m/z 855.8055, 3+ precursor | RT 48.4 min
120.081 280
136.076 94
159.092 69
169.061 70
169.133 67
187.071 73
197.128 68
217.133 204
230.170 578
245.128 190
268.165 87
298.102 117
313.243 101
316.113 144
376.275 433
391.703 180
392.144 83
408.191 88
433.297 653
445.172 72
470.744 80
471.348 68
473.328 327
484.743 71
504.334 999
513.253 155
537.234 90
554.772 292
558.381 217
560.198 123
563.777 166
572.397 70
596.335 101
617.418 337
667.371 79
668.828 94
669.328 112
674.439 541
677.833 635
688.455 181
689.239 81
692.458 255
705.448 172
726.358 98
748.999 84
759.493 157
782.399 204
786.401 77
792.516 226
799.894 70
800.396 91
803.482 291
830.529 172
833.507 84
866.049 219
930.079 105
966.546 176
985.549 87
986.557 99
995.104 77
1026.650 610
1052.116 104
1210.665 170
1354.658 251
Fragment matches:
376.28,y1
504.33,y2
617.42,y3
688.46,y4
759.49,y5
830.53,y6
1026.65,y8
692.46,y9^2+
749.00,y10^2+
792.52,y11^2+
866.05,y12^2+
930.08,y13^2+
1052.12,y15^2+
187.07,b2
316.11,b3
169.06,b2-H2O
298.10,b3-H2O
445.17,b4-H2O
560.20,b5-H2O
689.24,b6-H2O
268.17,internal-PVA
392.14,internal-EFD
558.38,internal-SLK[TMT6plex]
705.45,internal-FSLK[TMT6plex]
120.08,Imm-F
230.17,tag ion
Plausible peptides:
1) EGEFDEQFSLK[TMT6plex]PVAAALQK[TMT6plex], 0.99
PTMs: a TMT 6/10/11-plex tag on K11 and a TMT 6/10/11-plex tag on K19 | Elemental formula: C111[13C]8H187N25[15N]2O35 | Calculated mass: 2564.3892 Da | Mass error: +2.1 ppm | Share of listed intensity explained: 48% | Backbone bonds with an ion: 15 of 18 | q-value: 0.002 | Taxon: Oceanidesulfovibrio marinus | Residues the ladder does not order: E1-G2, D5-E6, P12-V13

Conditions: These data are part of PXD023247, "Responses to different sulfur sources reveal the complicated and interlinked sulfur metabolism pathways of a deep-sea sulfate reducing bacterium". Taxonomy: Oceanidesulfovibrio marinus. Experimental condition: run type: fraction series; strain: CS1; material: cells. The digesting enzyme was trypsin. Spectra were acquired by HCD fragmentation; the instrument was Q Exactive Plus.